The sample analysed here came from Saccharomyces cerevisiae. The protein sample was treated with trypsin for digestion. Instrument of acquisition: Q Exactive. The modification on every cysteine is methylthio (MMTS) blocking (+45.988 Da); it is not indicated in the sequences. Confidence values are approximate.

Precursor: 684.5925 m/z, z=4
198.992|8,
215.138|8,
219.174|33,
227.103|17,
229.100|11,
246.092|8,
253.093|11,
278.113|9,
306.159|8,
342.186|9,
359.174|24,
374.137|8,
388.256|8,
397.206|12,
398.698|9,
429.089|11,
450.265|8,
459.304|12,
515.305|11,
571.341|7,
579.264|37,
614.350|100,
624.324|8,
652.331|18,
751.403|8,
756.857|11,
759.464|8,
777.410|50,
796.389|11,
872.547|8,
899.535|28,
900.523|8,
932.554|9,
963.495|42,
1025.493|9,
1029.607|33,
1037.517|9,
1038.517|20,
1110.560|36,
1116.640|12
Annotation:
mz,ion
388.256,y4
614.350,y6
777.410,y7
963.495,y8
1110.560,y9
253.093,b2
579.264,b10++
756.857,b13++
227.103,internal PE
397.206,internal PEGI
Leading candidate: DHNKIVGYDDLNQLFWYPEGIAK [strong, 90%]
Modifications: none; Theoretical neutral mass: 2734.3391 Da; Mass error: +0.6 ppm; Bonds covered: 8 of 22; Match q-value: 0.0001; From protein: 1,3-beta-glucan synthase component FKS1 (FKS1, P38631); Residues: 383-405; Organism: Saccharomyces cerevisiae; Measured neutral mass: 2734.341 Da; Order not shown by the fragments: D1-H2, N3-D10, L11-Q13, P18-E19, G20-K23